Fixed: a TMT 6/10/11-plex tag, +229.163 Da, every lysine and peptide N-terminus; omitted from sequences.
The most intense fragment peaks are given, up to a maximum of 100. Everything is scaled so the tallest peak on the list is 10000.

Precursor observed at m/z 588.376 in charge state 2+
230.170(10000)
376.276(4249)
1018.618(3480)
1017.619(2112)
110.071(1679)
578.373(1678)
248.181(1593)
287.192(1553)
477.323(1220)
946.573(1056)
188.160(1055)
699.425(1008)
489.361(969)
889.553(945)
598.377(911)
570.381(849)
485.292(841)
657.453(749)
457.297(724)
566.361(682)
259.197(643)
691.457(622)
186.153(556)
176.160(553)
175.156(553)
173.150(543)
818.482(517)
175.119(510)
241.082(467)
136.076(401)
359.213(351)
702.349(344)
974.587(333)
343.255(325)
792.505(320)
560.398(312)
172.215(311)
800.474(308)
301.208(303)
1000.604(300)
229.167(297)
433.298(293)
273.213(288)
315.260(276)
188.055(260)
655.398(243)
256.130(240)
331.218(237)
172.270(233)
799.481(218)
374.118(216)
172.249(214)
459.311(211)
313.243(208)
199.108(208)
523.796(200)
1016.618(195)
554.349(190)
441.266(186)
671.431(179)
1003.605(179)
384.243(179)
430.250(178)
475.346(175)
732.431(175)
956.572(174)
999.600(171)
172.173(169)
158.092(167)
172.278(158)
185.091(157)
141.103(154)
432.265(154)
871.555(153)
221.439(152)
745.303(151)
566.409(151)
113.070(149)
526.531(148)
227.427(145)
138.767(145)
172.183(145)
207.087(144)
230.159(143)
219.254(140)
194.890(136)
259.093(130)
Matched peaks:
* 376.276 = y1 +K
* 477.323 = y2 +T
* 578.373 = y3 +T
* 691.457 = y4 +L
* 792.505 = y5 +T
* 889.553 = y6 +P
* 287.192 = b1 +G
* 384.243 = b2 +P
* 485.292 = b3 +T
* 598.377 = b4 +L
* 699.425 = b5 +T
* 800.474 = b6 +T
* 459.311 = y2-H2O
* 259.197 = a1
* 457.297 = a3
* 570.381 = a4
* 671.431 = a5
* 230.170 = whole tag
Peptide: GPTLTTK - 0.99
Modifications: only the fixed ones
Calculated monoisotopic mass: 1174.7327 Da
Share of listed intensity explained: 48%
Protein match: Probable phospholipid-transporting ATPase IIA (ATP9A, O75110)
Species: Homo sapiens
Measured neutral mass: 1174.737 Da
Residues the ladder does not order: none

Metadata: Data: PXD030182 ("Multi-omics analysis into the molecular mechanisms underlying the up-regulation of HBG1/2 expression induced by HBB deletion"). Sample: Homo sapiens. The study asks how homozygous knockout of HBB in the human erythroid progenitor cell line HUDEP2 leads to up-regulation of HBG1/2 (fetal globin). Wild-type and HBB-knockout cells (three biological replicates each) were compared by ATAC-seq, RNA-seq, TMT-labelled proteomics and TiO2-enriched phosphoproteomics. The sample: strain: HUDEP2; material: cells; mixed conditions: wild type and HBB knockout. The proteins had been digested by trypsin. Measured on LTQ Orbitrap (HCD).